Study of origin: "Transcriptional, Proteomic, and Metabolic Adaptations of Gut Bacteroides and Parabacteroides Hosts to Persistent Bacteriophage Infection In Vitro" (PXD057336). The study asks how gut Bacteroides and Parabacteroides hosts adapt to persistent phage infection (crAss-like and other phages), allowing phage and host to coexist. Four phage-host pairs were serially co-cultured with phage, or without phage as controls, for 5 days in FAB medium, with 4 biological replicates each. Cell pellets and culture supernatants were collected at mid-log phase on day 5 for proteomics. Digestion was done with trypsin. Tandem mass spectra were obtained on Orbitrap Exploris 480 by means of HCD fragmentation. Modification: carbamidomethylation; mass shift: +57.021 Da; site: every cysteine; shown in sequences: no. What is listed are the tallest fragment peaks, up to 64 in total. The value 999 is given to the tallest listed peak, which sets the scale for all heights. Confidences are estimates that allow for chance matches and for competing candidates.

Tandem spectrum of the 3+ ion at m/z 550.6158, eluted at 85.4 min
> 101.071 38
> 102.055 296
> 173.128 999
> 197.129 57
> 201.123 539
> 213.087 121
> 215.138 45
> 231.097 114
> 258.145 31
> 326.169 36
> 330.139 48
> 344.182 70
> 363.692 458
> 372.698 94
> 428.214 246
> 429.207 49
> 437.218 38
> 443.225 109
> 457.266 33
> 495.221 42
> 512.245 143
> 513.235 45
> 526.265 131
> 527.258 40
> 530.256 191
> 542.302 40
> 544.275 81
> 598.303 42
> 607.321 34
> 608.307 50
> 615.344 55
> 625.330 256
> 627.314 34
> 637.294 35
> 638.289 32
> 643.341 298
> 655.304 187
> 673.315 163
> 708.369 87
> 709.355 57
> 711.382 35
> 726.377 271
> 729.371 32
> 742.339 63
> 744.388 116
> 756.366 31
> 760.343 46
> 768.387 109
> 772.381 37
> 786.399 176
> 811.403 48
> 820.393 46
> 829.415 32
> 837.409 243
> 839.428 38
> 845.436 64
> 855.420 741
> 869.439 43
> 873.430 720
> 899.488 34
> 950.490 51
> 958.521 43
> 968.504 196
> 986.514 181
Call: QQQLEVTPTDTYVK (85%)
Modifications: none
Molecular formula: C72H116N18O26
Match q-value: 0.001
Measured neutral mass: 1648.826 Da
Residues the ladder does not order: Q1-E5, T7-P8, D10-K14
Matched peaks:
  101.071 a1
  102.055 imm. E
  363.692 y6++
  625.330 y5
  627.314 b5
  708.369 b6-H2O
  709.355 b6-NH3
  726.377 b6